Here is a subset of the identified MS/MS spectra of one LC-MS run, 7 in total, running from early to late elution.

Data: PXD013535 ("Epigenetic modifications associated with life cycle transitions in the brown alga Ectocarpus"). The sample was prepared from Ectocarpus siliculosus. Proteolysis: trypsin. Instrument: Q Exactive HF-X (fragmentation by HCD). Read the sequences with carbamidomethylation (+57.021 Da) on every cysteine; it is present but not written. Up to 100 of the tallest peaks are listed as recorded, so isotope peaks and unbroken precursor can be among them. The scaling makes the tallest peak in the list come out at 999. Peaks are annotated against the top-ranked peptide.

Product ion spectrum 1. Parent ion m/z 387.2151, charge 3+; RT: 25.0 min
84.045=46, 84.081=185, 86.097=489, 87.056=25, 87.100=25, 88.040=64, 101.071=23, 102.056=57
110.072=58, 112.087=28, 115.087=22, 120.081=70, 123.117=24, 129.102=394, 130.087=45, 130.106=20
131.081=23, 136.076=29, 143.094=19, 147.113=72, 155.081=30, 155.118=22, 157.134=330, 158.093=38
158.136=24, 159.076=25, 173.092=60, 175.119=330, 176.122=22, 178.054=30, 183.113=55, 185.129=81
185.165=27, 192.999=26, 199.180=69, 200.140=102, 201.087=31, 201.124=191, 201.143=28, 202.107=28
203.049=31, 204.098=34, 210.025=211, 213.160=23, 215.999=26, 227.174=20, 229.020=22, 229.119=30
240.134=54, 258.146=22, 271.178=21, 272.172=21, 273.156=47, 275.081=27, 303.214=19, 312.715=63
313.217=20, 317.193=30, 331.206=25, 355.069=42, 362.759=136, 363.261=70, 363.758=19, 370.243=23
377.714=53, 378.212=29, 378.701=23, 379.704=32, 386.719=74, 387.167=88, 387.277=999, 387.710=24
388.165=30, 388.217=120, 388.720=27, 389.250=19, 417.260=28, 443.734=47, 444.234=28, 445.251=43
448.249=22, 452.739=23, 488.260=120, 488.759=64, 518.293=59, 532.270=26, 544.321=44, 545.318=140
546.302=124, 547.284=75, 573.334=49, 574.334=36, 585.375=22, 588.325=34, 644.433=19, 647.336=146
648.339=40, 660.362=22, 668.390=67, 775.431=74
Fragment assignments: 175.119 = y1 +R, 389.250 = y3 +LT, 518.293 = y4 +E, 647.336 = y5 +E, 775.431 = y6 +K, 452.739 = y7++ +E, 488.260 = y8++ +A, 185.129 = b2 +AI, 158.093 = y1-NH3, 379.704 = y6-NH3++, 443.734 = y7-H2O++, 157.134 = a2, 84.045 = immonium E-H2O, 84.081 = immonium K-NH3, 86.097 = immonium L/I, 102.056 = immonium E, 112.087 = immonium R-NH3, 87.100 = immonium L/I iso1, 158.136 = a2 iso1, 176.122 = y1 iso1, 444.234 = y7-H2O++ iso1, 488.759 = y8++ iso1, 648.339 = y5 iso1
Peptide call: AIAEKEELTR
Chance of being right: 98%
Modifications: none
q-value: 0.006
Taxon: Ectocarpus siliculosus
Neutral mass: 1158.623 Da

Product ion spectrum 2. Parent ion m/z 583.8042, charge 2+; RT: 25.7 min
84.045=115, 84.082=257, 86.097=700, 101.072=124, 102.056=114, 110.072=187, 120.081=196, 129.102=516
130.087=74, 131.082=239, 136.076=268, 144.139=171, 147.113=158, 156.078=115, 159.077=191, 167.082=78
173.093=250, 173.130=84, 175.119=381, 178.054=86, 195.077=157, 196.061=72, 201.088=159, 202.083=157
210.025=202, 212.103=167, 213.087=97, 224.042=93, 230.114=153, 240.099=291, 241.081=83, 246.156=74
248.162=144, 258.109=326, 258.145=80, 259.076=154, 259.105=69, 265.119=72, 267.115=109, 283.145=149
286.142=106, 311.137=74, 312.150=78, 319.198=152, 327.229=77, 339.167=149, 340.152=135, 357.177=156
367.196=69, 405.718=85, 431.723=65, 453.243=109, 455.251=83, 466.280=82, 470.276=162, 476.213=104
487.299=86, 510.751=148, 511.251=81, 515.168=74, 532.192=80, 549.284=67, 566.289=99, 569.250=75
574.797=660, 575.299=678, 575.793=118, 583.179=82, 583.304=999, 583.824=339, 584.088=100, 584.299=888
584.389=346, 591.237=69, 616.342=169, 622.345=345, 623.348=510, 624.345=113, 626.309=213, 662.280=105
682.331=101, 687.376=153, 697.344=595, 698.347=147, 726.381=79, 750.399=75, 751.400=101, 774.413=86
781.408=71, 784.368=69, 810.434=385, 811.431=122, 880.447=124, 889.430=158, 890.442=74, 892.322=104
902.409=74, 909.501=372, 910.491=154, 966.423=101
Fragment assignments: 147.113 = y1 +K, 466.280 = y3 +YR, 626.309 = y4 +C, 697.344 = y5 +A, 810.434 = y6 +I, 405.718 = y6++, 909.501 = y7 +V, 455.251 = y7++, 258.109 = b2 +QE, 357.177 = b3 +V, 510.751 = b8++, 129.102 = y1-H2O, 130.087 = y1-NH3, 240.099 = b2-H2O, 241.081 = b2-NH3, 339.167 = b3-H2O, 340.152 = b3-NH3, 101.072 = a1, 230.114 = a2, 574.797 = p-H2O++, 575.299 = p-NH3++, 84.045 = immonium E-H2O, 84.082 = immonium K-NH3, 86.097 = immonium L/I, 102.056 = immonium E, 136.076 = immonium Y, 511.251 = b8++ iso1, 698.347 = y5 iso1, 811.431 = y6 iso1
Peptide call: QEVIACYRK
Chance of being right: 99%
Modifications: only the fixed ones
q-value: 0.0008
Taxon: Ectocarpus siliculosus
Neutral mass: 1165.594 Da

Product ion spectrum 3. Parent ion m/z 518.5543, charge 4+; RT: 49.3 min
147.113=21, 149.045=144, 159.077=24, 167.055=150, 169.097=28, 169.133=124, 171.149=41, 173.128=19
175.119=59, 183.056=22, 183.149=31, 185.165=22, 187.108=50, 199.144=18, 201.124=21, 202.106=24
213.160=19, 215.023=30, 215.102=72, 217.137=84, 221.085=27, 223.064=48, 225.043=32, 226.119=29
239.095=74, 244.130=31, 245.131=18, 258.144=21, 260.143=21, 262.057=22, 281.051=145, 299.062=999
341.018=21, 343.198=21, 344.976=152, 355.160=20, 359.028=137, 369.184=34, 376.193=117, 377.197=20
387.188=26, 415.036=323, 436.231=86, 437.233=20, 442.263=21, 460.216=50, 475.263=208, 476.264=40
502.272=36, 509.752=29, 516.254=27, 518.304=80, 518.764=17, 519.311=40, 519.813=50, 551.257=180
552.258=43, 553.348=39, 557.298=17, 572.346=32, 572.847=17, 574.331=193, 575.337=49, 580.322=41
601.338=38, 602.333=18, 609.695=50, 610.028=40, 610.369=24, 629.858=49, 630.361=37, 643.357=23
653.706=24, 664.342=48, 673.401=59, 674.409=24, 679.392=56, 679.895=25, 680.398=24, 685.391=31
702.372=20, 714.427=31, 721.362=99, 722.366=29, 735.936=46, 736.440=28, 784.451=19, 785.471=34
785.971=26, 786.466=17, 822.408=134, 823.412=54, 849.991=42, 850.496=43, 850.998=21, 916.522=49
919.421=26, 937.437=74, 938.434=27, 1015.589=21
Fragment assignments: 175.119 = y1 +R, 376.193 = y3 +SN, 475.263 = y4 +V, 574.331 = y5 +V, 673.401 = y6 +V, 916.522 = y8 +DK, 1015.589 = y9 +V, 572.346 = y10++ +K, 629.858 = y11++ +D, 679.392 = y12++ +V, 735.936 = y13++ +L, 785.471 = y14++ +V, 849.991 = y15++ +E, 609.695 = y16+++ +K, 502.272 = b4, 601.338 = b5 +V, 714.427 = b6 +L, 217.137 = a2, 343.198 = int VDK, 442.263 = int VDKV, 377.197 = y3 iso1, 476.264 = y4 iso1, 572.847 = y10++ iso1, 575.337 = y5 iso1, 610.028 = y16+++ iso1, 630.361 = y11++ iso1, 674.409 = y6 iso1, 679.895 = y12++ iso1, 680.398 = y12++ iso2, 736.440 = y13++ iso1, 785.971 = y14++ iso1, 786.466 = y14++ iso2, 850.496 = y15++ iso1, 850.998 = y15++ iso2
Peptide call: LMKEVLVDKVDKVVVSNR
Chance of being right: 99%
Modifications: none
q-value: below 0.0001
Taxon: Ectocarpus siliculosus
Neutral mass: 2070.188 Da

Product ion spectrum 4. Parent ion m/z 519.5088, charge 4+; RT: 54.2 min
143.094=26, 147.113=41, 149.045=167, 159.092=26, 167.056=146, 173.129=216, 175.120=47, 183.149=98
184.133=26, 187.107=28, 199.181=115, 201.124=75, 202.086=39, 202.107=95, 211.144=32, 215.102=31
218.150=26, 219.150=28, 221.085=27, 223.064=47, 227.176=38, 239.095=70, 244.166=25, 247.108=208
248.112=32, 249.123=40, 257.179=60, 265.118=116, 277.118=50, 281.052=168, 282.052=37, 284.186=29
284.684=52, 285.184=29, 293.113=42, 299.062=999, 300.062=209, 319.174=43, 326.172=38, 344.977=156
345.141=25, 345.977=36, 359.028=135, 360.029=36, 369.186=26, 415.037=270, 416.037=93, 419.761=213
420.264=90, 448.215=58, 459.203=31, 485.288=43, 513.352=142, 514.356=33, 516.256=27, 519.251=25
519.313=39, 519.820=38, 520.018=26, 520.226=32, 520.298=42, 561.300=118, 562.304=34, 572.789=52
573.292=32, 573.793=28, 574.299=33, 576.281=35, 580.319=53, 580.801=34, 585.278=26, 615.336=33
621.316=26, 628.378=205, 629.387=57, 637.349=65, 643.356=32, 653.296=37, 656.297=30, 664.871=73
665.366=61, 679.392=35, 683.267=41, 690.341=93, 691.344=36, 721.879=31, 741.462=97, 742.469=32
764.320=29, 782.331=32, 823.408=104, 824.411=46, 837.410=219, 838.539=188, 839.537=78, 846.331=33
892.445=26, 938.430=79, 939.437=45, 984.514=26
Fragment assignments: 147.113 = y1 +K, 244.166 = y2 +P, 513.352 = y4 +LR, 257.179 = y4++, 628.378 = y5 +D, 741.462 = y6 +L, 419.761 = y7++ +P, 293.113 = b2 +EY, 679.392 = y11-H2O++, 265.118 = a2, 420.264 = y7++ iso1, 514.356 = y4 iso1, 629.387 = y5 iso1, 742.469 = y6 iso1
Peptide call: EYYEDM(ox)KYVPLDLRPK
Chance of being right: 90%
Modifications: oxidation on M6
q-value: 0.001
Taxon: Ectocarpus siliculosus
Neutral mass: 2074.006 Da

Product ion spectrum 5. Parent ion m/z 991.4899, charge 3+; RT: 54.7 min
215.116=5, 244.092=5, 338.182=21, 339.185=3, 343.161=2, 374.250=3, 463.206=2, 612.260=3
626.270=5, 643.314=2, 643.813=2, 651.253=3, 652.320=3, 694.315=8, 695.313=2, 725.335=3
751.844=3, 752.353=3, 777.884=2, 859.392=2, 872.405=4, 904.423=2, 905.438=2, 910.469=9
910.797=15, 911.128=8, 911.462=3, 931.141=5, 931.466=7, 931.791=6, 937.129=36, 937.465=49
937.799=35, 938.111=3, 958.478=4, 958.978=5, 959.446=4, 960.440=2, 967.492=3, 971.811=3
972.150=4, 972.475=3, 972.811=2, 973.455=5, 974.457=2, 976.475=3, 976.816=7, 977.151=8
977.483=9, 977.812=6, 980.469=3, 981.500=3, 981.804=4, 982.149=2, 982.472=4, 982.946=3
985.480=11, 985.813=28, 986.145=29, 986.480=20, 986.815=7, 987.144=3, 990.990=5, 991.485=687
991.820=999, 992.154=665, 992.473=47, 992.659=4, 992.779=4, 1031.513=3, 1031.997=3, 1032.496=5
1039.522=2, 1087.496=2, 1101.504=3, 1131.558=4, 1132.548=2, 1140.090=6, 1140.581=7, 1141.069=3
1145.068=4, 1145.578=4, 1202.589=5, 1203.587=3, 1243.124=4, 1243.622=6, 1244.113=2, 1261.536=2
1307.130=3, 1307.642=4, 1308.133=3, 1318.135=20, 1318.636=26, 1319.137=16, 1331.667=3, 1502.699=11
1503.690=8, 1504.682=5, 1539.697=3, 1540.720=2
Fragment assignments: 338.182 = y2 +RY, 694.315 = y6, 967.492 = y17++, 1031.513 = y18++ +Q, 1145.068 = y20++ +NI, 244.092 = b2 +NE, 343.161 = b3 +V, 1039.522 = b9, 1202.589 = b10 +Y, 652.320 = b11++ +T, 1140.090 = b20++, 1318.135 = b24++, 904.423 = y8-NH3, 1032.496 = y9-NH3, 1131.558 = y10-NH3, 1539.697 = y14-NH3, 958.478 = y17-H2O++, 1243.124 = y22-NH3++, 1307.130 = y23-NH3++, 643.314 = b11-H2O++, 985.480 = p-H2O+++, 985.813 = p-NH3+++, 991.485 = p+++, 339.185 = y2 iso1, 643.813 = b11-H2O++ iso1, 695.313 = y6 iso1, 958.978 = y17-H2O++ iso1, 986.145 = p-NH3+++ iso1, 986.480 = p-NH3+++ iso2, 986.815 = p-NH3+++ iso3, 991.820 = p+++ iso1, 992.154 = p+++ iso2, 1145.578 = y20++ iso1, 1203.587 = b10 iso1, 1243.622 = y22-NH3++ iso1, 1244.113 = y22-NH3++ iso2, 1307.642 = y23-NH3++ iso1, 1308.133 = y23-NH3++ iso2, 1318.636 = b24++ iso1, 1319.137 = b24++ iso2
Peptide call: NEVQGRNIQYTISSYAVQARPSGDRY
Chance of being right: 99%
Modifications: none
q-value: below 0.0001
Taxon: Ectocarpus siliculosus
Neutral mass: 2971.448 Da

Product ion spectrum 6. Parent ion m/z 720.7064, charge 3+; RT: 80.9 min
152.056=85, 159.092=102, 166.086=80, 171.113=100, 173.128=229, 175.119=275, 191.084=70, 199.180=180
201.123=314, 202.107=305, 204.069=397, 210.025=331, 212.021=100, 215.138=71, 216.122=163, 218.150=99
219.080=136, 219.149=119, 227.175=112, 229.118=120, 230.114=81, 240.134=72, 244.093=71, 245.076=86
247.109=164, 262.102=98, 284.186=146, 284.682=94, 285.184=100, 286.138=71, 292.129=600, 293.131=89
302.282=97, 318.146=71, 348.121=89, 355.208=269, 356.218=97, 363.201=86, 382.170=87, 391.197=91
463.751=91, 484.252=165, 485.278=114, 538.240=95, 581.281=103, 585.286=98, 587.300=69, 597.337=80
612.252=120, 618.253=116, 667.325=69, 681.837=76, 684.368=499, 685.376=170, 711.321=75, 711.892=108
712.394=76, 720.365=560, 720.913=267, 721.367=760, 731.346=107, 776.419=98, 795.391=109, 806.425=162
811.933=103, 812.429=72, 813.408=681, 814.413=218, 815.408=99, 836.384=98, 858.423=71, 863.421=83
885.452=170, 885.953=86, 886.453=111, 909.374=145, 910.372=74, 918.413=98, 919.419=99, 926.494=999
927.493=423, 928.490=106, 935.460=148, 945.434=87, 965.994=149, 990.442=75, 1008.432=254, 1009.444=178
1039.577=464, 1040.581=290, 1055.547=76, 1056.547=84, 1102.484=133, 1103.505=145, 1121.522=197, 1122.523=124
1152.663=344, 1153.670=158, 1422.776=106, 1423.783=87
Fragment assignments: 218.150 = y2 +AK, 355.208 = y3 +H, 484.252 = y4 +E, 597.337 = y5 +L, 684.368 = y6 +S, 813.408 = y7 +E, 926.494 = y8 +L, 463.751 = y8++, 1039.577 = y9 +I, 1152.663 = y10 +L, 1422.776 = y14, 711.892 = y14++, 776.419 = y15++ +E, 811.933 = y16++ +A, 885.452 = y17++ +M(ox), 292.129 = b3 +SGF, 391.197 = b4 +V, 538.240 = b5 +M(ox), 909.374 = b10, 1008.432 = b11 +V, 1121.522 = b12 +L, 201.123 = y2-NH3, 795.391 = y7-H2O, 990.442 = b11-H2O, 1103.505 = b12-H2O, 363.201 = a4, 191.084 = int M(ox)A-CO, 199.180 = int LI-CO, 219.080 = int M(ox)A, 227.175 = int LI, 244.093 = int EGG, 247.109 = int VM(ox), 318.146 = int VM(ox)A, 348.121 = int M(ox)AE, 356.218 = int ILE, 293.131 = b3 iso1, 685.376 = y6 iso1, 712.394 = y14++ iso1, 812.429 = y16++ iso1, 814.413 = y7 iso1, 885.953 = y17++ iso1, 886.453 = y17++ iso2, 910.372 = b10 iso1, 927.493 = y8 iso1, 928.490 = y8 iso2, 1009.444 = b11 iso1, 1040.581 = y9 iso1, 1122.523 = b12 iso1, 1153.670 = y10 iso1, 1423.783 = y14 iso1
Peptide call: SGFVM(ox)AEGGGVLILESLEHAK
Chance of being right: 99%
Modifications: oxidation on M5
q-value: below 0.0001
Taxon: Ectocarpus siliculosus
Neutral mass: 2159.097 Da

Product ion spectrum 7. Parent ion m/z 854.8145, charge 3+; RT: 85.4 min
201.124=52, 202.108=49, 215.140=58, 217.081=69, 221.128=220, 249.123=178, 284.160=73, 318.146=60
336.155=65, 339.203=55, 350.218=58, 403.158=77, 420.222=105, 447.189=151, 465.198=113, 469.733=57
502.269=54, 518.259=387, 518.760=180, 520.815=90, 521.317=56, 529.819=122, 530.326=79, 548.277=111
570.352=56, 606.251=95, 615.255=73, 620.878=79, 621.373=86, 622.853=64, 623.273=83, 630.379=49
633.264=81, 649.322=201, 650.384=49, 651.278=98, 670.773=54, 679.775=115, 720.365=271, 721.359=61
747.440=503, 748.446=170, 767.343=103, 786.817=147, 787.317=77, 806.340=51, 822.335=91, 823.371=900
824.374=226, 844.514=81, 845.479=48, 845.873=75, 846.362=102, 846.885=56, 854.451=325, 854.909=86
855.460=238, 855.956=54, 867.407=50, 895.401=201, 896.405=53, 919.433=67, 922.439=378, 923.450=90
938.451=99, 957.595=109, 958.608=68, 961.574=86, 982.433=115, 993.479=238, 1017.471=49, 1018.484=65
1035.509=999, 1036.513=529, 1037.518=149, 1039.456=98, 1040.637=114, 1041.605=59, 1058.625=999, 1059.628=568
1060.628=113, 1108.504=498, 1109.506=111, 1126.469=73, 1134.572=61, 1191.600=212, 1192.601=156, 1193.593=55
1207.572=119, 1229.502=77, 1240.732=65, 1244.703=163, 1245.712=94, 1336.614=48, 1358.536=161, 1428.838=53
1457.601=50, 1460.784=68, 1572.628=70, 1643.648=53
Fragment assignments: 938.451 = y8, 469.733 = y8++, 1035.509 = y9 +P, 518.259 = y9++, 1134.572 = y10 +V, 1191.600 = y11 +G, 350.218 = b3 +IVH, 844.514 = b8, 957.595 = b9 +L, 1058.625 = b10 +T, 529.819 = b10++, 1428.838 = b14, 1018.484 = y9-NH3, 1040.637 = b10-H2O, 1041.605 = b10-NH3, 520.815 = b10-H2O++, 570.352 = b11-H2O++, 1240.732 = b12-H2O, 620.878 = b12-H2O++, 621.373 = b12-NH3++, 518.760 = y9++ iso1, 521.317 = b10-H2O++ iso1, 530.326 = b10++ iso1, 1036.513 = y9 iso1, 1037.518 = y9 iso2, 1059.628 = b10 iso1, 1060.628 = b10 iso2, 1192.601 = y11 iso1
Peptide call: IVHPVANLLTVTLGVPPSEIYSSR
Chance of being right: 90%
Modifications: none
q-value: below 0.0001
Taxon: Ectocarpus siliculosus
Neutral mass: 2561.422 Da
Likely also present: TFSEWPTIPQLYVK, 2+, precursor 854.95. Ions: 249.123 = b2, 336.155 = b3, 465.198 = b4, 650.384 = y5, 651.278 = b5, 747.440 = y6, 961.574 = y8, 1244.703 = y10